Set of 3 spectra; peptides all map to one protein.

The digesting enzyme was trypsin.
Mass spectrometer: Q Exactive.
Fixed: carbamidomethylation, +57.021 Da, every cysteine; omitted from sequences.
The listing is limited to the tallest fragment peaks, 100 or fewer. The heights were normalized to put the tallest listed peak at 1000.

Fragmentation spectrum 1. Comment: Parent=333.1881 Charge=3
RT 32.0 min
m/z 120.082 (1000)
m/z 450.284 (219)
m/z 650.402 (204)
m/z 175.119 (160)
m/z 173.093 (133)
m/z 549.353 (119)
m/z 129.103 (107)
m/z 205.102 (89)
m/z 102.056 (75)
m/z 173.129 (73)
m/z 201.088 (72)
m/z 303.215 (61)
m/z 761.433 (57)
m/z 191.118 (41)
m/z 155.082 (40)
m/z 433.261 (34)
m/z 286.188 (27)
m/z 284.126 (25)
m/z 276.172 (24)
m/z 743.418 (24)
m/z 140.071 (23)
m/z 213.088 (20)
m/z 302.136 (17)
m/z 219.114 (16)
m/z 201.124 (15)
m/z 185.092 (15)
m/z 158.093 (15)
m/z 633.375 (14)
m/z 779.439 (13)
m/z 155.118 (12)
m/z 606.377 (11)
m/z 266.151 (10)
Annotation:
- F immonium, 120.082
- y3, 450.284
- y5, 650.402
- y1, 175.119
- AE-CO internal, 173.093
- y4, 549.353
- E immonium, 102.056
- TV-CO internal, 173.129
- AE internal, 201.088
- y2, 303.215
- y6-H2O, 761.433
- a2, 191.118
- y3-NH3, 433.261
- y2-NH3, 286.188
- AET-H2O internal, 284.126
- FK internal, 276.172
- AET internal, 302.136
- b2, 219.114
- TV internal, 201.124
- y1-NH3, 158.093
- y5-NH3, 633.375
- y6, 779.439
Candidate peptides:
- FAETVFKR (99%)

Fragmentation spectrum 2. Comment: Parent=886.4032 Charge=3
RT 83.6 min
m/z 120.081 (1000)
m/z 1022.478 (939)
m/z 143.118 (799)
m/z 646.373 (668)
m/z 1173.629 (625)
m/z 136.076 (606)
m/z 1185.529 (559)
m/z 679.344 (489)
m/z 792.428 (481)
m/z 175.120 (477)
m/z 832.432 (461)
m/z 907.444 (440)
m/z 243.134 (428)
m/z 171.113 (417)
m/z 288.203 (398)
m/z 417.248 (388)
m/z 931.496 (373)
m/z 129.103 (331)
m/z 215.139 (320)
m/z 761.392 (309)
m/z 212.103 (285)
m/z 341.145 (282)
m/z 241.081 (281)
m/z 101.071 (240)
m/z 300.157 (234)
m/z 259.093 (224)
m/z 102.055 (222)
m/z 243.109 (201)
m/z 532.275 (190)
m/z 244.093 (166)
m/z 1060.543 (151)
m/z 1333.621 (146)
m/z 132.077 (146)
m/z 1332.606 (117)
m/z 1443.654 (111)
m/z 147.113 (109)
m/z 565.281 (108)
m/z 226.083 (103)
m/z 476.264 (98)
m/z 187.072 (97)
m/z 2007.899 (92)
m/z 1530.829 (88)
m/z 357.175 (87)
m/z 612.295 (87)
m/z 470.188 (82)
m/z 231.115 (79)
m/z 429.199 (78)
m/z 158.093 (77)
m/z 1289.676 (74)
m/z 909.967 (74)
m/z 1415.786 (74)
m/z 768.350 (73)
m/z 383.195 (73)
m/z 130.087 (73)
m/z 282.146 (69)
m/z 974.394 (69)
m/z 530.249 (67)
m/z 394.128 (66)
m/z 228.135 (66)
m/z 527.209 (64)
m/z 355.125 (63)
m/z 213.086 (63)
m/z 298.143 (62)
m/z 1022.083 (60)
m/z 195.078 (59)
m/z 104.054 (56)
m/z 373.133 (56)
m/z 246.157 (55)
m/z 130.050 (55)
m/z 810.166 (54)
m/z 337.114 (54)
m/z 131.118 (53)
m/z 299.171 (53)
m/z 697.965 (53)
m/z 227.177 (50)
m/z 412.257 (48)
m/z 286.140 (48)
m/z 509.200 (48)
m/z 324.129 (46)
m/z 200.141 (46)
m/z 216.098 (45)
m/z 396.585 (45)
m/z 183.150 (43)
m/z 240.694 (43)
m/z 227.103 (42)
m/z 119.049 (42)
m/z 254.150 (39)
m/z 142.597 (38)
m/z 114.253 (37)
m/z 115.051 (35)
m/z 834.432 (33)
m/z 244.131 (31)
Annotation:
- F immonium, 120.081
- y8, 1022.478
- a2, 143.118
- Y immonium, 136.076
- y5, 679.344
- y6, 792.428
- y1, 175.120
- y7, 907.444
- b2, 171.113
- y2, 288.203
- y3, 417.248
- PN internal, 212.103
- EPN internal, 341.145
- EE-H2O internal, 241.081
- Q immonium, 101.071
- b3, 300.157
- EE internal, 259.093
- E immonium, 102.055
- y4, 532.275
- NE internal, 244.093
- y10, 1332.606
- y11-NH3, 1443.654
- NE-H2O internal, 226.083
- EG internal, 187.072
- EEPN internal, 470.188
- b4, 429.199
- y1-NH3, 158.093
- b3-H2O, 282.146
- YDD internal, 394.128
- PNEEG internal, 527.209
- NEE-H2O internal, 355.125
- NEE internal, 373.133
- GLQ internal, 299.171
- NE-CO internal, 216.098
- EP internal, 227.103
Candidate peptides:
- GIEEEPNEEGLQFYDDLFDELR (99%)
Probably mixed in: IENQEGLDNIDKILEVADGIMVAR (3+), giving b2 243.134, y2 246.157, b3 357.175, y4 476.264, y6 646.373, y8 832.432, y10 1060.543, y11 1173.629

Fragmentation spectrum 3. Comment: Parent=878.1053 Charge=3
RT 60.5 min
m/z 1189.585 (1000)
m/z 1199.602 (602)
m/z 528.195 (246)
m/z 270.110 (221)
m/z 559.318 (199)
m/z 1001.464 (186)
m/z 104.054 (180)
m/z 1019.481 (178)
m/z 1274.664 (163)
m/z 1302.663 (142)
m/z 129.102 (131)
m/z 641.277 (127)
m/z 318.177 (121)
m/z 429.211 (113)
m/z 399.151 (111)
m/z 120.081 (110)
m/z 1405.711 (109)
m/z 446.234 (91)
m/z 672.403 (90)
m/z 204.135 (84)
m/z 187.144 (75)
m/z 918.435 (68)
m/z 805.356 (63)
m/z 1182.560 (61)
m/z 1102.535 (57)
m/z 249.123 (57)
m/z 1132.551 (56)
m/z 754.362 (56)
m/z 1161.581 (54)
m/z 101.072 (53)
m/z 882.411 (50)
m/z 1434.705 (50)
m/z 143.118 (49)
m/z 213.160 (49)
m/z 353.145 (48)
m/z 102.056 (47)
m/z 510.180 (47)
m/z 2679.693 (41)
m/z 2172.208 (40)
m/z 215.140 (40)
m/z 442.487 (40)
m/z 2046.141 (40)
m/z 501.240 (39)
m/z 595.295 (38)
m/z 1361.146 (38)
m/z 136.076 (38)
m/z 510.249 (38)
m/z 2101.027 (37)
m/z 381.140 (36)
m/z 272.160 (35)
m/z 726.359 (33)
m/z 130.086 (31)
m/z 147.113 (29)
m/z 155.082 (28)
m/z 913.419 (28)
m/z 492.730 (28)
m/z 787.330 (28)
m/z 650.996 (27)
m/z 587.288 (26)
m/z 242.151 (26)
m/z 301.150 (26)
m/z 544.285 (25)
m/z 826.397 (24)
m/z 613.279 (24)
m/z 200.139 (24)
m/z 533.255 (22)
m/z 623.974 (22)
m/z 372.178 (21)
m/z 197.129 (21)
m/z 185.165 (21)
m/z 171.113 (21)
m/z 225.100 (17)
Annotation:
- b10, 1189.585
- y11, 1199.602
- PGDEE internal, 528.195
- PGD internal, 270.110
- y5, 559.318
- b8-H2O, 1001.464
- M immonium, 104.054
- b8, 1019.481
- b11, 1302.663
- y1-H2O, 129.102
- PGDEEI internal, 641.277
- y3, 318.177
- y4-NH3, 429.211
- PGDE internal, 399.151
- F immonium, 120.081
- y4, 446.234
- y6, 672.403
- y2, 204.135
- IT-CO internal, 187.144
- b7, 918.435
- b6, 805.356
- y11-NH3, 1182.560
- y10, 1102.535
- a2, 249.123
- b9, 1132.551
- Q immonium, 101.072
- IG-CO internal, 143.118
- a1, 102.056
- IT internal, 215.140
- b8-H2O^2, 501.240
- b10^2, 595.295
- b8^2, 510.249
- TIG internal, 272.160
- y1-NH3, 130.086
- y1, 147.113
- PG internal, 155.082
- b6-H2O, 787.330
- LQ internal, 242.151
- y3-NH3, 301.150
- EEI internal, 372.178
- IT-H2O internal, 197.129
- IG internal, 171.113
Candidate peptides:
- EFERENITIGIMPGDEEILQNGK (99%)

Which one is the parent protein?
6-phospho-beta-glucosidase (bglA, A0A0B7GVP2, Treponema phagedenis).

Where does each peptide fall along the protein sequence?
GIEEEPNEEGLQFYDDLFDELR (94-115), FAETVFKR (153-160), EFERENITIGIMPGDEEILQNGK (279-301).

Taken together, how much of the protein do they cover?
Coverage 11% (53/477 residues).